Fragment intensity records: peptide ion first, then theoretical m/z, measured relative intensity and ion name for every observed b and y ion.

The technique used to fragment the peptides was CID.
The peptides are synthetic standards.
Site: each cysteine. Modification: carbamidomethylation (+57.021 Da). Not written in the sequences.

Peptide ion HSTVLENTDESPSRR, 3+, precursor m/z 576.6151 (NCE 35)
1126.501: 2 = b10 / 997.458: 7 = b9 / 795.890: 100 = y14^2 / 777.363: 5 = b14^2 / 752.374: 89 = y13^2 / 731.379: 7 = y6 /
701.850: 19 = y12^2 / 667.341: 4 = b6 / 652.315: 12 = y11^2 / 602.337: 2 = y5 / 595.773: 4 = y10^2 / 538.298: 2 = b5 /
531.252: 19 = y9^2 / 515.305: 2 = y4 / 499.233: 4 = b9^2 / 425.214: 2 = b4 / 366.193: 35 = y6^2 / 301.672: 18 = y5^2 /
258.156: 4 = y4^2 / 225.098: 11 = b2 / 175.119: 2 = y1

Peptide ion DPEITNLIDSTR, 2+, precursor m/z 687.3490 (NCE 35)
1199.579: 6 = b11 / 1161.611: 3 = y10 / 1098.531: 4 = b10 / 1032.568: 21 = y9 / 1011.499: 13 = b9 / 919.484: 100 = y8 /
896.472: 25 = b8 / 818.437: 33 = y7 / 783.388: 27 = b7 / 704.394: 12 = y6 / 670.304: 19 = b6 / 629.836: 13 = y11^2 /
591.310: 34 = y5 / 581.309: 5 = y10^2 / 556.261: 18 = b5 / 516.788: 3 = y9^2 / 478.226: 35 = y4 / 460.246: 2 = y8^2 /
455.214: 25 = b4 / 363.199: 10 = y3 / 342.130: 34 = b3 / 276.167: 2 = y2 / 213.087: 4 = b2

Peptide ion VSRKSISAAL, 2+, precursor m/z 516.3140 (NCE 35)
900.526: 4 = b9 / 845.520: 1 = y8 / 829.489: 19 = b8 / 758.452: 11 = b7 / 689.419: 4 = y7 / 671.420: 29 = b6 /
561.324: 1 = y6 / 558.336: 8 = b5 / 474.292: 3 = y5 / 471.304: 14 = b4 / 466.780: 7 = y9^2 / 450.767: 100 = b9^2 /
423.264: 2 = y8^2 / 415.248: 39 = b8^2 / 379.730: 9 = b7^2 / 361.208: 4 = y4 / 343.209: 8 = b3 / 336.214: 5 = b6^2 /
274.176: 2 = y3 / 203.139: 10 = y2 / 187.108: 3 = b2

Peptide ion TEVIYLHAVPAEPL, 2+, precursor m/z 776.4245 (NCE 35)
1323.694: 21 = b12 / 1194.652: 3 = b11 / 1109.599: 1 = y10 / 1026.562: 100 = b9 / 927.493: 1 = b8 / 662.351: 2 = b12^2 /
526.287: 72 = y5 / 358.197: 2 = y3 / 229.155: 5 = y2

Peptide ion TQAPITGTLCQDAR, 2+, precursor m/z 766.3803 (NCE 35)
1357.642: 2 = b13 / 1302.647: 34 = y12 / 1286.604: 8 = b12 / 1231.610: 100 = y11 / 1171.578: 4 = b11 / 1134.557: 3 = y10 /
1043.519: 6 = b10 / 1021.473: 41 = y9 / 920.425: 35 = y8 / 883.488: 12 = b9 / 863.404: 8 = y7 / 715.856: 3 = y13^2 /
669.357: 4 = b7 / 651.827: 96 = y12^2 / 649.272: 27 = y5 / 616.309: 75 = y11^2 / 612.335: 11 = b6 / 511.287: 11 = b5 /
489.242: 6 = y4 / 460.716: 1 = y8^2 / 432.206: 1 = y7^2 / 398.203: 5 = b4 / 361.183: 4 = y3 / 301.151: 16 = b3 /
246.156: 4 = y2 / 230.114: 10 = b2

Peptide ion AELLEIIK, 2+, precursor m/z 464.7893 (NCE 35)
857.534: 2 = y7 / 782.466: 9 = b7 / 728.492: 100 = y6 / 669.382: 4 = b6 / 615.408: 34 = y5 / 556.298: 2 = b5 /
502.324: 13 = y4 / 429.271: 2 = y7^2 / 427.255: 4 = b4 / 373.281: 3 = y3 / 364.749: 5 = y6^2 / 314.171: 12 = b3 /
260.197: 2 = y2 / 201.087: 37 = b2 / 147.113: 2 = y1

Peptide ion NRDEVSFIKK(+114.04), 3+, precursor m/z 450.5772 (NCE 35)
961.474: 2 = b8 / 848.390: 5 = b7 / 736.435: 20 = y5 / 701.321: 16 = b6 / 649.403: 22 = y4 / 618.341: 100 = y9^2 /
614.289: 37 = b5 / 515.221: 31 = b4 / 502.335: 37 = y3 / 482.777: 5 = y7^2 / 481.241: 4 = b8^2 / 424.698: 6 = b7^2 /
418.255: 2 = y6^2 / 389.251: 18 = y2 / 386.178: 2 = b3 / 368.721: 22 = y5^2 / 351.164: 18 = b6^2 / 325.205: 19 = y4^2 /
307.648: 7 = b5^2 / 271.151: 1 = b2 / 261.156: 5 = y1 / 258.114: 2 = b4^2 / 251.671: 3 = y3^2

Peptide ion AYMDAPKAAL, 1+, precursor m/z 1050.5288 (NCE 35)
919.434: 99 = b9 / 848.397: 100 = b8 / 816.428: 11 = y8 / 777.360: 13 = b7 / 685.388: 14 = y7 / 649.265: 3 = b6 /
570.361: 25 = y6 / 552.212: 11 = b5 / 499.324: 76 = y5 / 481.175: 11 = b4 / 402.271: 3 = y4

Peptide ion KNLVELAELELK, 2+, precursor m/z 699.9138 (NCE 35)
1252.715: 8 = b11 / 1156.682: 8 = y10 / 1139.631: 16 = b10 / 1043.598: 100 = y9 / 1010.588: 8 = b9 / 944.530: 75 = y8 /
897.504: 11 = b8 / 815.487: 29 = y7 / 768.461: 9 = b7 / 631.366: 14 = y5 / 626.861: 2 = b11^2 / 584.340: 12 = b5 /
578.845: 6 = y10^2 / 570.319: 2 = b10^2 / 522.303: 1 = y9^2 / 505.798: 4 = b9^2 / 502.324: 15 = y4 / 455.298: 45 = b4 /
449.256: 18 = b8^2 / 408.247: 1 = y7^2 / 389.239: 6 = y3 / 356.229: 25 = b3 / 260.197: 10 = y2 / 243.145: 3 = b2

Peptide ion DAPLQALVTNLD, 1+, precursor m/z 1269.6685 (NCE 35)
1154.642: 1 = y11 / 1136.631: 100 = b11 / 1083.604: 16 = y10 / 1023.547: 13 = b10 / 909.504: 14 = b9 / 873.468: 3 = y8 /
808.456: 33 = b8 / 745.409: 2 = y7 / 709.388: 10 = b7 / 674.372: 2 = y6 / 596.304: 1 = b6 / 462.219: 1 = y4

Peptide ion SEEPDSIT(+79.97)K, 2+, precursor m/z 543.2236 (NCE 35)
939.334: 2 = b8 / 869.365: 36 = y7 / 758.320: 3 = b7 / 740.323: 100 = y6 / 643.270: 6 = y5 / 558.204: 2 = b5 /
528.243: 8 = y4 / 499.708: 2 = y8^2 / 443.177: 3 = b4 / 441.211: 4 = y3 / 435.186: 4 = y7^2 / 370.665: 1 = y6^2 /
346.124: 30 = b3 / 328.127: 8 = y2 / 322.139: 1 = y5^2 / 217.082: 49 = b2

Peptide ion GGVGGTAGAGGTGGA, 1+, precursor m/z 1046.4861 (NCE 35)
989.465: 5 = y14 / 957.438: 52 = b14 / 932.443: 36 = y13 / 900.417: 23 = b13 / 843.396: 41 = b12 / 833.375: 100 = y12 /
776.353: 27 = y11 / 742.348: 9 = b11 / 719.332: 23 = y10 / 685.326: 11 = b10 / 628.305: 25 = b9 / 618.284: 52 = y9 /
557.268: 7 = b8 / 547.247: 73 = y8 / 490.226: 7 = y7 / 419.188: 7 = y6

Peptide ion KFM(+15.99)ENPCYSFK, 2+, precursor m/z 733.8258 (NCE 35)
1338.549: 48 = y10 / 1320.539: 24 = b10 / 1191.481: 33 = y9 / 1173.470: 19 = b9 / 1086.438: 19 = b8 / 1044.446: 33 = y8 /
923.375: 10 = b7 / 915.403: 62 = y7 / 801.360: 100 = y6 / 704.307: 10 = y5 / 669.778: 33 = y10^2 / 666.292: 14 = b5 /
660.773: 5 = b10^2 / 587.239: 5 = b9^2 / 552.249: 14 = b4 / 544.277: 19 = y4 / 381.213: 19 = y3 / 294.181: 10 = y2 /
276.171: 10 = b2